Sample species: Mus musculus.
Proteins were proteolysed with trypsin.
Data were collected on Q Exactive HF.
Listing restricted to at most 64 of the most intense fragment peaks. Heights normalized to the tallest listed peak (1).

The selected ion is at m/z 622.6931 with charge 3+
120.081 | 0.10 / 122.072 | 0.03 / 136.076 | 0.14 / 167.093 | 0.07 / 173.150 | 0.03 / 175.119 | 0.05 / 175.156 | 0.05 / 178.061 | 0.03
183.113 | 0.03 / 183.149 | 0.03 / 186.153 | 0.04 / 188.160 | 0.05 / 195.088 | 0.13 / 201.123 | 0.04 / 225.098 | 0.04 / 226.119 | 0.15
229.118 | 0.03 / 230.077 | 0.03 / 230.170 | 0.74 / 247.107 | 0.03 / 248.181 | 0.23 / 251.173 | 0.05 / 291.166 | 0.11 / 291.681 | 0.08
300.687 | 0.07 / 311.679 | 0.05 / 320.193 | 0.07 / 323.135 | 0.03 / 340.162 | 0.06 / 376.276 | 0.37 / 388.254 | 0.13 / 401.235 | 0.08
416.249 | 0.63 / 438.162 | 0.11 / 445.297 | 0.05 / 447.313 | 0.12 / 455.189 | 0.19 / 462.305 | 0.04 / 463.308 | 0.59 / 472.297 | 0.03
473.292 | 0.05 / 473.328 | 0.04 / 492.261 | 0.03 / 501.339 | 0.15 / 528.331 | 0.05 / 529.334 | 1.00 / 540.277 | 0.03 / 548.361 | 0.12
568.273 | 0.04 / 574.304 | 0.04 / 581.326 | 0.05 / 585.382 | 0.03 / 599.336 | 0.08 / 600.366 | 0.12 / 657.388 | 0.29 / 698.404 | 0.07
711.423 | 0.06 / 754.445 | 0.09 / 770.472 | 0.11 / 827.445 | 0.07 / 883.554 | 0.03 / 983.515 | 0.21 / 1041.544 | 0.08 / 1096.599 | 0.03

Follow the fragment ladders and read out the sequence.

The neutral mass is 1865.057 Da for the 3+ precursor at m/z 622.6931.

The y ions, taken from the C-terminus, build up from water plus a proton (19.018):
y1 376.276: +357.258 = K(+229.16)
y2 463.308: +87.032 = S
y3 600.366: +137.058 = H
y4 657.388: +57.022 = G
y5 770.472: +113.084 = L/I
y6 883.554: +113.082 = L/I
From the last y ion to the intact peptide (MH+): 982.51 = an unread stretch

b ions read from the N-terminal end; the starting point is a proton (1.007):
b1 416.249: +415.242 = W with the terminal +229.16
b2 529.334: +113.085 = L/I
b4 754.445: +225.111 = a gap consistent with P + Q
b6 983.515: +229.070 = a gap consistent with D + N
b7 1096.599: +113.084 = L/I

So far the sequence reads [TMT6plex]-WL{225.111}{229.070}LLGHSK[TMT6plex], with masses in place of the unread parts. L stands for leucine or isoleucine, which have the same mass.

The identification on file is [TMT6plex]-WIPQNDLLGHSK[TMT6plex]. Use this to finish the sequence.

225.111 Da is PQ, whose residues add up to 225.111.
229.070 Da is ND, whose residues add up to 229.070.
Whole peptide: calculated 1865.057 Da, measured 1865.057.

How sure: 99%
Annotation: 376.276: y1, 463.308: y2, 600.366: y3, 300.687: y3²⁺, 657.388: y4, 770.472: y5, 883.554: y6, 416.249: b1, 529.334: b2, 754.445: b4, 983.515: b6, 1096.599: b7, 445.297: y2-H2O, 291.681: y3-H2O²⁺, 320.193: y4-H2O²⁺, 388.254: a1, 501.339: a2, 167.093: int GH-CO, 195.088: int GH, 201.123: int DL-CO, 225.098: int HS, 226.119: int PQ, 229.118: int DL, 230.077: int ND, 340.162: int PQN, 455.189: int PQND, 568.273: int PQNDL, 230.170: whole tag
Probably mixed in: [TMT6plex]-GNPTVEVDLYTAK[TMT6plex] (3+, m/z 622.35): 401.235: b2, 447.313: y2, 548.361: y3, 599.336: b4, 698.404: b5, 711.423: y4, 827.445: b6, 1041.544: b8